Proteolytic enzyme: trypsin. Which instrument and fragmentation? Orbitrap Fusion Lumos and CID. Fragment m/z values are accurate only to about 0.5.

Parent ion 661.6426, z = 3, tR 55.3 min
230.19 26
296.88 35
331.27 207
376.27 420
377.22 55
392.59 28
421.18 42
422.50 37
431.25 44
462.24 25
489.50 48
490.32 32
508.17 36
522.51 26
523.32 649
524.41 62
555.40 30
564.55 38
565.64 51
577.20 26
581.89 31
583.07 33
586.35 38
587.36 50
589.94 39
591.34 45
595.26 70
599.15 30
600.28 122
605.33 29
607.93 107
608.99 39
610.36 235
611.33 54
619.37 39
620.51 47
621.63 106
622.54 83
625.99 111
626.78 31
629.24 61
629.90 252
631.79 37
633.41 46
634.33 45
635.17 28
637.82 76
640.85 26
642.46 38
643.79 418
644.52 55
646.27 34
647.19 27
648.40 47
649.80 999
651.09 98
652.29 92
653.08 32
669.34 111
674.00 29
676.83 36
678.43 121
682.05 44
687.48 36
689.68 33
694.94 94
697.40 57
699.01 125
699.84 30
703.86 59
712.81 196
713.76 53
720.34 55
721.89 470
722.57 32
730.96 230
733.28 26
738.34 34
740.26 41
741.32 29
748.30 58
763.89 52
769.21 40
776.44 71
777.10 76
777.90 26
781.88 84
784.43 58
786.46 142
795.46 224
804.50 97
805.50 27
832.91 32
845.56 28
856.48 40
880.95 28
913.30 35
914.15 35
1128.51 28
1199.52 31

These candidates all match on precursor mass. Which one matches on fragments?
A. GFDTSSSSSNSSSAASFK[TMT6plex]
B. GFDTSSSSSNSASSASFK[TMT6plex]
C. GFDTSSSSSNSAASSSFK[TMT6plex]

C fits best.

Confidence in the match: firm, 99%
Marked peaks: 376.27 (y1), 523.32 (y2), 610.36 (y3), 697.40 (y4), 784.43 (y5), 607.93 (y10(2+)), 651.09 (y11(2+)), 694.94 (y12(2+)), 781.88 (y14(2+)), 421.18 (b4), 508.17 (b5), 595.26 (b6), 769.21 (b8), 1128.51 (b12), 1199.52 (b13), 600.28 (b13(2+)), 643.79 (b14(2+)), 730.96 (b16(2+)), 804.50 (b17(2+)), 678.43 (b15-18(2+)), 721.89 (b16-18(2+)), 795.46 (b17-18(2+)), 377.22 (y1 isotope), 524.41 (y2 isotope), 611.33 (y3 isotope)